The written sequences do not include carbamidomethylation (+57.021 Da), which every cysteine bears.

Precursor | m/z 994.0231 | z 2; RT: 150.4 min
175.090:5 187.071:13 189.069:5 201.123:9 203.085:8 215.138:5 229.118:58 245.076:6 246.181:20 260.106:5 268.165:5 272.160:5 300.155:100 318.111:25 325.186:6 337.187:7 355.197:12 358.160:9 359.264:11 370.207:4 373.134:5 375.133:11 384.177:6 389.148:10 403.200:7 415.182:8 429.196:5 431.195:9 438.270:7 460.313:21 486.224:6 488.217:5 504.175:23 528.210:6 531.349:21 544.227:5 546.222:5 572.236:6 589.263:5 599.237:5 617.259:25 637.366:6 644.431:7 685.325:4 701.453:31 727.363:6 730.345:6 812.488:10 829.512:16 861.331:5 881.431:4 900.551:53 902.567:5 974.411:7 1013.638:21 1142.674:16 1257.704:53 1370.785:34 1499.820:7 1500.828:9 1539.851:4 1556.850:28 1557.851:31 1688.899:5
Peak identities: 300.155 (b3); 229.118 (b2); 900.551 (y9); 1257.704 (y12); 1370.785 (y13); 701.453 (y7); 1557.851 (y15 iso1); 1556.850 (y15); 318.111 (int DAM); 617.259 (b6); 531.349 (y5); 460.313 (y4); 1013.638 (y10); 246.181 (y2); 829.512 (y8); 1142.674 (y11); 187.071 (int DA); 375.133 (int DAMG); 359.264 (y3); 812.488 (y8-NH3); 389.148 (int AMGE); 1500.828 (y14 iso1); 358.160 (int EID); 431.195 (b4); 201.123 (a2); 415.182 (int GEID); 203.085 (int AM); 1499.820 (y14); 403.200 (a4); 974.411 (b9); 644.431 (y6); 245.076 (int DE); 730.345 (b7); 429.196 (int DEIA); 175.090 (int AM-CO); 589.263 (a6); 488.217 (b5); 272.160 (a3); 215.138 (int TI); 260.106 (int AMG); 189.069 (int MG); 370.207 (int IAQG)
Rank 1: IDAMGEIDEIAQGLATIVK (99%)
Modified residues: none
Chemical formula: C86H147N21O30S
Calculated monoisotopic mass: 1986.0343 Da
Error: -1.4 ppm
Bond coverage: 16 of 18
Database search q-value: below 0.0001
From protein: Adenylate kinase (adk-2, Q5LSF6)
Neutral mass: 1986.032 Da

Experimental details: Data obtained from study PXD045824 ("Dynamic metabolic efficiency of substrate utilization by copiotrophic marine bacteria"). Organisms in this study: Alteromonas macleodii and Ruegeria pomeroyi DSS-3. Recorded for this sample: strain: DSS-3; material: cells; medium: acetate. The proteins were cleaved with trypsin. Instrument used: Orbitrap Fusion.